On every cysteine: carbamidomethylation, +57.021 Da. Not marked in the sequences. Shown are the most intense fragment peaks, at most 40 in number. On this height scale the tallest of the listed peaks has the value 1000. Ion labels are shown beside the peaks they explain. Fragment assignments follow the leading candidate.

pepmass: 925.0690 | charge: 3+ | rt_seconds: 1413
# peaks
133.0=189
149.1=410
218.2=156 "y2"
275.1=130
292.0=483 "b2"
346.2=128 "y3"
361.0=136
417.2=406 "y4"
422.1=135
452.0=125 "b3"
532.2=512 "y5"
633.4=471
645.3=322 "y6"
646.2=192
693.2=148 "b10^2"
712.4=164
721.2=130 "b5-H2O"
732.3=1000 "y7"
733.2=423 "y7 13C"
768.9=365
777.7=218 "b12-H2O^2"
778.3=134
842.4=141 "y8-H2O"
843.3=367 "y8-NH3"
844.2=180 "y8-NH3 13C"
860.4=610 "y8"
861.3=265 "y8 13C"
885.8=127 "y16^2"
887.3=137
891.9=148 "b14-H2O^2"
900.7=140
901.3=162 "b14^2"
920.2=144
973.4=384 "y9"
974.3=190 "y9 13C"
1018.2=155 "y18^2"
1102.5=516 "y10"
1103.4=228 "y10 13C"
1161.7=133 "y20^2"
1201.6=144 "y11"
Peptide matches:
#1 MCCTWTYHDESTVELQSIDAQAK 0.99
Modified residues: only the fixed ones
Mass error: +0.8 ppm
Matched intensity: 74%
Observed mass: 2772.185 Da
Residues whose order the peaks leave open: M1-C2, T4-W5, T6-Y7, H8-E10, S11-T12, A22-K23

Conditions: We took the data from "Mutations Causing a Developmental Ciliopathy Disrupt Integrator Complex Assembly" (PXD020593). Species listed for the study: Drosophila melanogaster and Homo sapiens. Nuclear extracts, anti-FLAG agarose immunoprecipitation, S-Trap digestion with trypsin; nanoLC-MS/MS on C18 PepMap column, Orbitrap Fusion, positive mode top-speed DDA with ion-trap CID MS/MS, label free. Peptides were produced with trypsin as the protease. Instrument used: Orbitrap Fusion. Fragments were measured at unit resolution, so match them within 0.5 m/z.